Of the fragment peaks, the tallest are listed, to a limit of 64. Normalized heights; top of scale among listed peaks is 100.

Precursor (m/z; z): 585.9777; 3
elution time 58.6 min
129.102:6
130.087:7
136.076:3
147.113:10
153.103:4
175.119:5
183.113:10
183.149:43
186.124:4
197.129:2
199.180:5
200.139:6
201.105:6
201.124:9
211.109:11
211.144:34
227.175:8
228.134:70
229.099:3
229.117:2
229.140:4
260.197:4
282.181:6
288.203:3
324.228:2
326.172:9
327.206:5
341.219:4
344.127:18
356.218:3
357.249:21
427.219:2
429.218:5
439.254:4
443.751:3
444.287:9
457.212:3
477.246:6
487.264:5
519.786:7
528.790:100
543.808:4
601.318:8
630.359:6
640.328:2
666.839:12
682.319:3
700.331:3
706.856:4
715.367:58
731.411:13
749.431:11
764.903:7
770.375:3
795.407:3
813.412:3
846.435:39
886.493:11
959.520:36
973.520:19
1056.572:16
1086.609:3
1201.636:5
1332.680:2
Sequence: LNVPMDISHYNALLR
Certainty: 0.99
Lower-ranked matches: none in contention
Modifications: none | Formula: C78H126N22O22S | Precursor mass error: -1.4 ppm | Share of listed intensity explained: 39% | Cleavages seen: 10 of 14 | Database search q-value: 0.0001 | Organism: Psylliodes chrysocephalus
What each peak is: 136.076 imm. Y, 175.119 y1, 200.139 a2, 211.109 b2-NH3, 228.134 b2, 229.140 b2 iso1, 288.203 y2, 327.206 b3, 344.127 internal PMD, 443.751 y7++, 457.212 internal PMDI, 477.246 y12+++, 487.264 y8++, 543.808 y9++, 601.318 y10++, 666.839 y11++, 706.856 y12-NH3++, 715.367 y12++, 749.431 y6, 764.903 y13++, 813.412 y14-NH3++, 886.493 y7, 973.520 y8, 1086.609 y9, 1201.636 y10, 1332.680 y11
Probable co-eluting peptide: LPLDTWSPLK, 2+, precursor 585.33. Ions: 147.113 y1, 211.144 b2, 260.197 y2, 324.228 b3, 357.249 y3, 439.254 b4, 630.359 y5, 731.411 y6, 846.435 y7, 959.520 y8, 1056.572 y9

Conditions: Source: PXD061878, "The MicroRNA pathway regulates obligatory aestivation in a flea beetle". The sample analysed here came from Psylliodes chrysocephalus. The sample: material: whole body, adult females (pool of 4). For digestion, trypsin was used. The measurements used Q Exactive as the mass spectrometer and HCD for fragmentation.